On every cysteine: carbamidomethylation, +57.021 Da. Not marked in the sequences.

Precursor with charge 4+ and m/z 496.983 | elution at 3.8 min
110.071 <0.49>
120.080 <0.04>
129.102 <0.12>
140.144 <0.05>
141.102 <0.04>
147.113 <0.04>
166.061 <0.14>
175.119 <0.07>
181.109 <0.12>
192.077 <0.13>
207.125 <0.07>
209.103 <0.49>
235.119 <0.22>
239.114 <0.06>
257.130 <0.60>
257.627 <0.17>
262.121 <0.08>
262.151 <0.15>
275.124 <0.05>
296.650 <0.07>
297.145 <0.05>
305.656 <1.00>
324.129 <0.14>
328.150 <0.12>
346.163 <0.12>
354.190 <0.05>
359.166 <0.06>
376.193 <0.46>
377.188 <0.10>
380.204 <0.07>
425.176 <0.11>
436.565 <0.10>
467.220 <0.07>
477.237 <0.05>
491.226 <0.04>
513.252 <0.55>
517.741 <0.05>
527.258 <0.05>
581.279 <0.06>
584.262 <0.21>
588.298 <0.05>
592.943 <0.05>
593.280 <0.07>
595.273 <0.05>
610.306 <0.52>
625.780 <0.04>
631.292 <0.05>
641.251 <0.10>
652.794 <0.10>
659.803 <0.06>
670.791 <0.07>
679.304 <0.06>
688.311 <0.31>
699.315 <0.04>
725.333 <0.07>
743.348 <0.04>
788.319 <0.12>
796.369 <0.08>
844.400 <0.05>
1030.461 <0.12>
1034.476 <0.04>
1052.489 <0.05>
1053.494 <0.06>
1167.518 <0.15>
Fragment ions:
  175.119 y1 +R
  262.151 y2 +S
  376.193 y3 +N
  513.252 y4 +H
  257.130 y4(2+)
  610.306 y5 +P
  305.656 y5(2+)
  725.333 y6 +D
  796.369 y7 +A
  467.220 y8(2+) +H
  1034.476 y9 +T
  517.741 y9(2+)
  625.780 y11(2+) +SE
  699.315 y12(2+) +F
  592.943 y14(3+) +HK(gg)
  209.103 b2 +AH
  346.163 b3 +H
  588.298 b4 +K(gg)
  1052.489 b8
  595.273 b9(2+) +H
  688.311 b11(2+) +AD
  359.166 y3-17
  593.280 y5-17
  296.650 y5-18(2+)
  297.145 y5-17(2+)
  328.150 b3-18
  679.304 b11-18(2+)
  181.109 a2
  207.125 internal-PH-28
  235.119 internal-PH
  239.114 internal-TH
  275.124 internal-HH
  324.129 internal-HAD
  380.204 internal-HK(gg)
  425.176 internal-THAD
  110.071 immonium H
  120.080 immonium F
  1053.494 b8 iso1
Suggested sequence: AHHK(gg)FSETHADPHNSR
ID confidence: high
Monoisotopic mass: 1983.9048 Da

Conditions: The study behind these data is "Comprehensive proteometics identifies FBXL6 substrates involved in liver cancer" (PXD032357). organism=Mus musculus. The sample: material: liver tissue; health: tumour-adjacent tissue. The peptides come from proteins digested with trypsin. Spectra were acquired by HCD fragmentation; the instrument was Orbitrap Fusion.